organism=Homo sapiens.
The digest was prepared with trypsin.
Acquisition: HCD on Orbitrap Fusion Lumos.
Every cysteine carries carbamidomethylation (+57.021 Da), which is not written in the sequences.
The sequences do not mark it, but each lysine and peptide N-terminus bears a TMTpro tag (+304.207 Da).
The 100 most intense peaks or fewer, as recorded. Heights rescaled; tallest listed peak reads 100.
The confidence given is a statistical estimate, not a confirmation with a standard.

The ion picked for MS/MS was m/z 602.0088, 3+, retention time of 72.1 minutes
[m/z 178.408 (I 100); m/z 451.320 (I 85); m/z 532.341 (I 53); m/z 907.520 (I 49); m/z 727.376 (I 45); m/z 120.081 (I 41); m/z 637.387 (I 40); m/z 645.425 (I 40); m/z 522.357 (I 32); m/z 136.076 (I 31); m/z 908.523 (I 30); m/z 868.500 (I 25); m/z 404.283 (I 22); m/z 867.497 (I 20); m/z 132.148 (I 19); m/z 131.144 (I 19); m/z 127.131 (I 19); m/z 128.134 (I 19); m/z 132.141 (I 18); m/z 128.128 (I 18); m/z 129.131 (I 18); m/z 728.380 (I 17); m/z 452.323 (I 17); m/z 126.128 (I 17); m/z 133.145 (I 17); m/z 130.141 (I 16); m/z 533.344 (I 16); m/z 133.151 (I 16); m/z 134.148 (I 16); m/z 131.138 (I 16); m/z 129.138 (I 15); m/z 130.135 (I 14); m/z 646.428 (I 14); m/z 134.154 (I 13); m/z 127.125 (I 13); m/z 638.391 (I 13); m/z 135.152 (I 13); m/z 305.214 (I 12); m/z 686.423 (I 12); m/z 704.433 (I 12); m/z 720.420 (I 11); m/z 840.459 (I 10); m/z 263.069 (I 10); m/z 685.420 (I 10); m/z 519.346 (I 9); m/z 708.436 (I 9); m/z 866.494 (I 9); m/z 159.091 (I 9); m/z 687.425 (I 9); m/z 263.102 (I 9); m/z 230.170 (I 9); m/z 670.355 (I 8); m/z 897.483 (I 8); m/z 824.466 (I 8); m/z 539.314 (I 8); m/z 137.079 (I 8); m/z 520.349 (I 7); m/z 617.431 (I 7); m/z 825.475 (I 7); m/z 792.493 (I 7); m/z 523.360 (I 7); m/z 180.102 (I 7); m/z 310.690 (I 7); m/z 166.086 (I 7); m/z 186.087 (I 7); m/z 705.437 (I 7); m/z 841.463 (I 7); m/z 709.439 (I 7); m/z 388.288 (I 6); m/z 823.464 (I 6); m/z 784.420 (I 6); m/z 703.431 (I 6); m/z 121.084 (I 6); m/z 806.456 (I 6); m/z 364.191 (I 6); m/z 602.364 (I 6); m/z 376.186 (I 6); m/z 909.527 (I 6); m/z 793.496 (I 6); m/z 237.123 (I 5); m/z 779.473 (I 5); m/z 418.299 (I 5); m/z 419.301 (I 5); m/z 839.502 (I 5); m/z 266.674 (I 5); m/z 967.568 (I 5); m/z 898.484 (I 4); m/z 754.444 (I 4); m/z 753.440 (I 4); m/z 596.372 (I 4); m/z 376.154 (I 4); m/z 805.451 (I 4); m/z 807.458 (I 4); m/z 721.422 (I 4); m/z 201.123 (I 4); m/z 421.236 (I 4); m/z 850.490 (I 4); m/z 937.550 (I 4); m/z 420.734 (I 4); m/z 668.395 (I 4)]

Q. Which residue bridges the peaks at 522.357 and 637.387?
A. With a residue mass of 115.027, aspartate (D) matches the gap of 115.030.

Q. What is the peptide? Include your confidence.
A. VQIFDLM[Oxidation]DAK
Certainty: 99%
Runners-up: -

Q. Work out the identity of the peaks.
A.
120.08	imm(F)
121.08	imm(F) M+1
126.13	reporter ion
127.13	reporter ion
127.13	reporter ion
128.13	reporter ion
128.13	reporter ion
129.13	reporter ion
129.14	reporter ion
130.14	reporter ion
130.14	reporter ion
131.14	reporter ion
131.14	reporter ion
132.14	reporter ion
132.15	reporter ion
133.15	reporter ion
133.15	reporter ion
134.15	reporter ion
134.15	reporter ion
135.15	reporter ion
305.21	tag ion
376.15	internal DLM[Oxidation]
376.19	internal IFD
404.28	b1
451.32	y1
452.32	y1 M+1
522.36	y2
523.36	y2 M+1
532.34	b2
533.34	b2 M+1
617.43	a3
637.39	y3
638.39	y3 M+1
645.43	b3
646.43	b3 M+1
720.42	y4-CH4SO
721.42	y4-CH4SO M+1
784.42	y4
792.49	b4
793.50	b4 M+1
907.52	b5
908.52	b5 M+1
909.53	b5 M+2

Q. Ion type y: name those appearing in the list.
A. y1, y2, y3 and y4.

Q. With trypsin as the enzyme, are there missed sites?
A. Zero.